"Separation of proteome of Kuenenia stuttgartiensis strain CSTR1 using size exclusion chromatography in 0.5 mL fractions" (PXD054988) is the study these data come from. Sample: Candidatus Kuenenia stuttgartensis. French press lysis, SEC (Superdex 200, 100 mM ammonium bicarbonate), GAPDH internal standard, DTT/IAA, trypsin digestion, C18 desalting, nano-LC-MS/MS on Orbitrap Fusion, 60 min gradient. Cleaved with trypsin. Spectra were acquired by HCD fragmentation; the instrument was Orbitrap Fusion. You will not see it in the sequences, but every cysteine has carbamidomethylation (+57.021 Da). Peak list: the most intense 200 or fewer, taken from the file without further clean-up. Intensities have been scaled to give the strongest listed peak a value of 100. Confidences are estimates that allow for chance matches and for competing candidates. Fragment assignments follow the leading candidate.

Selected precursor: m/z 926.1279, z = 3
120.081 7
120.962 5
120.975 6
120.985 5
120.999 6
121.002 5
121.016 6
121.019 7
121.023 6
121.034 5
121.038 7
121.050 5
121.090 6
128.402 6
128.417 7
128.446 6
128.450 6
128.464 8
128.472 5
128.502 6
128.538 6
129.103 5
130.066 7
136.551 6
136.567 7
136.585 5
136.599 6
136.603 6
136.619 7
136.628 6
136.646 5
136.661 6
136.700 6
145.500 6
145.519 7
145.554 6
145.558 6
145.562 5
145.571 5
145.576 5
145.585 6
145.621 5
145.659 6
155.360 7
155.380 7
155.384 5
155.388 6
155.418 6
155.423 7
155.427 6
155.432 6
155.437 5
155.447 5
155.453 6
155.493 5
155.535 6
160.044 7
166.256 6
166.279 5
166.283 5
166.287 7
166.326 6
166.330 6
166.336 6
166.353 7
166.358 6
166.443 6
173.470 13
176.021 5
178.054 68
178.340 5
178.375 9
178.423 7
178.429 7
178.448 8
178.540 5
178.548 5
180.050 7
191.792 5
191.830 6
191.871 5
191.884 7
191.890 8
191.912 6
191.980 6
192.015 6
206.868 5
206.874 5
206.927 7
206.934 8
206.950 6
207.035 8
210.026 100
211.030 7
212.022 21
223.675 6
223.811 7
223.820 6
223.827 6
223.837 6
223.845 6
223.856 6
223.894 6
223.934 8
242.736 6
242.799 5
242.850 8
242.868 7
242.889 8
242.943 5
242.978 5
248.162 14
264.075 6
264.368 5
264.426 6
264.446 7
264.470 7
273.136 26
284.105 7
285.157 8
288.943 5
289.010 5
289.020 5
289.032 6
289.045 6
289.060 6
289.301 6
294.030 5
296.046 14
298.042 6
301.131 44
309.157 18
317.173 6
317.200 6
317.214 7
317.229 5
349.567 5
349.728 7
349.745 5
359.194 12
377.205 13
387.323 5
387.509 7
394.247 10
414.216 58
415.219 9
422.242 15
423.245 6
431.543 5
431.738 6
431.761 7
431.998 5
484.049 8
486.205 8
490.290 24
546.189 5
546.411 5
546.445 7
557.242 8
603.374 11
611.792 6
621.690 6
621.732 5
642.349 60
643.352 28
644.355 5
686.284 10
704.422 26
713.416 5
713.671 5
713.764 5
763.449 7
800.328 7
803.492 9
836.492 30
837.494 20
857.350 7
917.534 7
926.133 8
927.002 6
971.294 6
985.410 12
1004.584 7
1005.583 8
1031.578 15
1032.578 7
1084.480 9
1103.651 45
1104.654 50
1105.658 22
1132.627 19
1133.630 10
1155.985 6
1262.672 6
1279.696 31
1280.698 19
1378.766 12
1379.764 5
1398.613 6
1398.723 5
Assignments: 120.081 immonium F | 129.103 y1-H2O | 248.162 y2 | 273.136 a2 | 284.105 b2-NH3 | 285.157 int. GQV | 301.131 b2 | 359.194 y3-H2O | 377.205 y3 | 414.216 b3 | 415.219 b3+i | 486.205 int. PVCE | 490.290 y4 | 557.242 int. PVCEA | 603.374 y5 | 686.284 int. PVCEAE | 704.422 y6 | 803.492 y7 | 917.534 y8 | 926.133 parent^3 | 1031.578 y9 | 1032.578 y9+i | 1132.627 y10 | 1133.630 y10+i | 1262.672 y11-NH3 | 1279.696 y11 | 1280.698 y11+i | 1378.766 y12 | 1379.764 y12+i | 1398.613 b12
Shortlist:
1. NWLPVCEAENGQVFTNNVTIIETK | 99%
Mods: only the fixed ones
Precursor mass error: +2.9 ppm
Share of listed intensity explained: 23%
Order taken from the database: N1-W2, P4-Q12, T23-K24